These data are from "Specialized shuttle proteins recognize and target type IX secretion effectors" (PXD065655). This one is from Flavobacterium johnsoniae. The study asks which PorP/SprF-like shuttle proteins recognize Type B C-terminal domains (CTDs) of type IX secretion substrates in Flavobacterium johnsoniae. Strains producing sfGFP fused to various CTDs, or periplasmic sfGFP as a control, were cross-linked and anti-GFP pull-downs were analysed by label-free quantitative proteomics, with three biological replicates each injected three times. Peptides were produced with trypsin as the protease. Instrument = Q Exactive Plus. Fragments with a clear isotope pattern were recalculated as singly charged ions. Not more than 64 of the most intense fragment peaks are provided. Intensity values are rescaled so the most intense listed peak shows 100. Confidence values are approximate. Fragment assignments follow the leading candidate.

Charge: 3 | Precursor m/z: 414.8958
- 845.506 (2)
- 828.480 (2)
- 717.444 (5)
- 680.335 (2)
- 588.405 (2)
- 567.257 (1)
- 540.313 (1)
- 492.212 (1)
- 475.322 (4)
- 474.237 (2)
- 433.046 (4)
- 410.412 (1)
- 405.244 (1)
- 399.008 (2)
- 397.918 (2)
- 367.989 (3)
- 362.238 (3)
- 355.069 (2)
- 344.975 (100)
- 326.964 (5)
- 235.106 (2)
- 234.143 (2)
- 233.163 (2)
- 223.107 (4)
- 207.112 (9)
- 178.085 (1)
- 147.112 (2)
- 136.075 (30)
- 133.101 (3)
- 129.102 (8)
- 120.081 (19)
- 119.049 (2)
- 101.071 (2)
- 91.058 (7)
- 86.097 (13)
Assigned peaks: 147.112 -> y1; 234.143 -> y2; 362.238 -> y3; 475.322 -> y4; 588.405 -> y5; 717.444 -> y6; 845.506 -> y7; 129.102 -> y1-H2O; 828.480 -> y7-NH3; 223.107 -> a2; 86.097 -> immonium L/I; 101.071 -> immonium Q; 120.081 -> immonium F; 136.075 -> immonium Y
Rank 1: YSFQELIKSK
Match confidence: 0.99
Monoisotopic mass: 1241.6656 Da; Error: -0.0 ppm; Cleavages seen: 7 of 9; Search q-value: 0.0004; Measured neutral mass: 1241.666 Da